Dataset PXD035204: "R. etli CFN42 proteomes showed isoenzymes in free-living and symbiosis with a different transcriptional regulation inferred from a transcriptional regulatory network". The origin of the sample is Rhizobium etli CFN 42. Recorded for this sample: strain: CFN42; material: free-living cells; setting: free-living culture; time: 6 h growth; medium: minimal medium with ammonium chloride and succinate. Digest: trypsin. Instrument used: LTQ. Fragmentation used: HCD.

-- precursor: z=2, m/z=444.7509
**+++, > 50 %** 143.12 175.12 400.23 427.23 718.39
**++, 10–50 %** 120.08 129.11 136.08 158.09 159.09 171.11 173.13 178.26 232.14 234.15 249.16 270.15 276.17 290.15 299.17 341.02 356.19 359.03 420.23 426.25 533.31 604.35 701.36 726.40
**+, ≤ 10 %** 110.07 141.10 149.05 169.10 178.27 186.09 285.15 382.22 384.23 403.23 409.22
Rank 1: GLNALWSK (confident, 99%)
Elemental formula: C41H65N11O11 | Bond coverage: 5 of 7 | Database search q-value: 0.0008 | Protein match: General L-amino acid ABC transporter, substrate-binding protein (aapJ, Q2K902) | Taxon: Rhizobium etli | Measured neutral mass: 887.487 Da | Order taken from the database: G1-L2, S7-K8
Fragment assignments: 143.12 a2; 159.09 W immonium; 171.11 b2; 234.15 y2; 285.15 b3; 299.17 LNA internal; 356.19 b4; 420.23 y3; 533.31 y4; 604.35 y5; 701.36 y6-NH3; 718.39 y6